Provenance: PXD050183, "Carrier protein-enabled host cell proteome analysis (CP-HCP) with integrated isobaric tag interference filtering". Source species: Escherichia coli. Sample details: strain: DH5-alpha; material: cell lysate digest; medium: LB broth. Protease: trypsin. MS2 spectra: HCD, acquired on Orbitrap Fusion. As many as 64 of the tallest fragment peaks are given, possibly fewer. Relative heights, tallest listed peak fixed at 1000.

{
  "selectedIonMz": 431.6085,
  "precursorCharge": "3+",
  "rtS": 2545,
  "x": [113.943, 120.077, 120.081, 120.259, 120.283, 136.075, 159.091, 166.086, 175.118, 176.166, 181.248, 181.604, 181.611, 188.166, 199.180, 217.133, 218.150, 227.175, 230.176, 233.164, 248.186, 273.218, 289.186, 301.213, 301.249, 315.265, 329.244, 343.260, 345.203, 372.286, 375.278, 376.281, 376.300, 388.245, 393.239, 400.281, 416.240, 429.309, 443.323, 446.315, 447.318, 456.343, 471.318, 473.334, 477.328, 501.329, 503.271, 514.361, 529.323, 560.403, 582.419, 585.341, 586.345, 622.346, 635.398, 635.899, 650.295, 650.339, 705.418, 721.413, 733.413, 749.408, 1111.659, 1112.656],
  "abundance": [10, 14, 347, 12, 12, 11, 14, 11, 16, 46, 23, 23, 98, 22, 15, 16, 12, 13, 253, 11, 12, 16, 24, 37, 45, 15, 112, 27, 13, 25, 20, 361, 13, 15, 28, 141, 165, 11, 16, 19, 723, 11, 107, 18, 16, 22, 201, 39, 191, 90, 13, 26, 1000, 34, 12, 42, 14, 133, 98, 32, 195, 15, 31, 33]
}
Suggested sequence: [TMT6plex]-VAADFLAK[TMT6plex]
How sure: 99%
Chemical formula: C55[13C]8H103N11[15N]2O15 | Error: +10.1 ppm | From protein: Aspartate aminotransferase (aspC, P00509) | Protein positions: 109-116 | Stretches of unproven order: none
Fragment ions: 120.08 = imm. F, 301.25 = a1, 329.24 = b1, 372.29 = a2, 376.28 = y1, 400.28 = b2, 429.31 = y2-H2O, 443.32 = a3, 447.32 = y2, 471.32 = b3, 560.40 = y3, 586.35 = b4, 705.42 = a5, 733.41 = b5